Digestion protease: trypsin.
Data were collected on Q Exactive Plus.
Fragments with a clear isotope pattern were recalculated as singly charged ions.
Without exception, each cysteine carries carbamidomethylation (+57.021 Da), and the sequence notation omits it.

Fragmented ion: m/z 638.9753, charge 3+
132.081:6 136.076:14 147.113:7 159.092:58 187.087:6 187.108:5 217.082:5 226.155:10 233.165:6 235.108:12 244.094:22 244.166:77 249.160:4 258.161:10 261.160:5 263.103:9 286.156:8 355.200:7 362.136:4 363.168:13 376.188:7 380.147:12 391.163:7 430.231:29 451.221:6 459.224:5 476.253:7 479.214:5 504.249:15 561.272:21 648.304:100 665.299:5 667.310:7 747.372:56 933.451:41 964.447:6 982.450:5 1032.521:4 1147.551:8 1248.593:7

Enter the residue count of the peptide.
17 amino acid residues.

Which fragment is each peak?
147.11: y1
244.17: y2
187.11: y3++
430.23: y4
561.27: y5
648.30: y6
747.37: y7
933.45: y8
1032.52: y9
1147.55: y10
1248.59: y11
244.09: b3
391.16: b4
504.25: b5
667.31: b6
982.45: b9
226.16: y2-H2O
355.20: y3-H2O
964.45: b9-H2O
363.17: a4
476.25: a5
217.08: internal-TD
233.17: internal-FL-CO
235.11: internal-DF-CO
258.16: internal-VW-CO
261.16: internal-FL
263.10: internal-DF
286.16: internal-VW
362.14: internal-YTD-H2O
376.19: internal-DFL
380.15: internal-YTD
479.21: internal-YTDV
136.08: imm Y
159.09: imm W

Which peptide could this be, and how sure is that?
GADFLYTDVWVSMGEPK
How sure: 90%

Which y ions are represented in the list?
y1, y2, y3, y4, y5, y6, y7, y8, y9, y10 and y11.